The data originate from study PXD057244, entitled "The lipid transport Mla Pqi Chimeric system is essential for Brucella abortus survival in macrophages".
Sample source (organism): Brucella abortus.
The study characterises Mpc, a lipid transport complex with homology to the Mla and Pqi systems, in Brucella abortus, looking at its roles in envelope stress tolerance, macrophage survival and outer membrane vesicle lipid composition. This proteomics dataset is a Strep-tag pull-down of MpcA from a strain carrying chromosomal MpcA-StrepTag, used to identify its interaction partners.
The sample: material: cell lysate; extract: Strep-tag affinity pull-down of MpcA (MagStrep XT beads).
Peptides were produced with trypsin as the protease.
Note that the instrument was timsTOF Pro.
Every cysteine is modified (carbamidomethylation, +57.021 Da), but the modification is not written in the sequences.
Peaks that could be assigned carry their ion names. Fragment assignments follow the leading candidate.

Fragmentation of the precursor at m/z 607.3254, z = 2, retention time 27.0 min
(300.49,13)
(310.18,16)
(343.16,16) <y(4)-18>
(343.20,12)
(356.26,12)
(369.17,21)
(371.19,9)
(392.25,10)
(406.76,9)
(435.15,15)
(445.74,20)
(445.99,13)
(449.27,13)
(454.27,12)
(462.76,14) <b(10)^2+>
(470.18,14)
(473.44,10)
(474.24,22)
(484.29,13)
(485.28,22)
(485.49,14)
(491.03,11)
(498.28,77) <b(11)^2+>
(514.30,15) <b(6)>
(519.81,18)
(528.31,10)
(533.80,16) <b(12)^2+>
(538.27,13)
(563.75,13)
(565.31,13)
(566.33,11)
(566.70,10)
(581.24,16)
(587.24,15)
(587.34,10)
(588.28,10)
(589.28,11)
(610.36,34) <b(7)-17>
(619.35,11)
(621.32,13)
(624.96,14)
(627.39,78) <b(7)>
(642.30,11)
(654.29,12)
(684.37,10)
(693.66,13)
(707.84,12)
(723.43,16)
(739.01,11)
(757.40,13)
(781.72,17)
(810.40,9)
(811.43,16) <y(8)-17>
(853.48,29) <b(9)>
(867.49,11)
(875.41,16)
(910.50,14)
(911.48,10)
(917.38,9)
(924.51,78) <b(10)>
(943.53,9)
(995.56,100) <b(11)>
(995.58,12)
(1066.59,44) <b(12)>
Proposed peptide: AGGSIKLPEAAAE
P(correct): 0.99
Modified residues: none
Precursor error: +1.0 ppm
Matched intensity: 44%
Cleavages seen: 6 of 12
Organism: Brucella abortus
Stretches of unproven order: A1-K6, P8-E9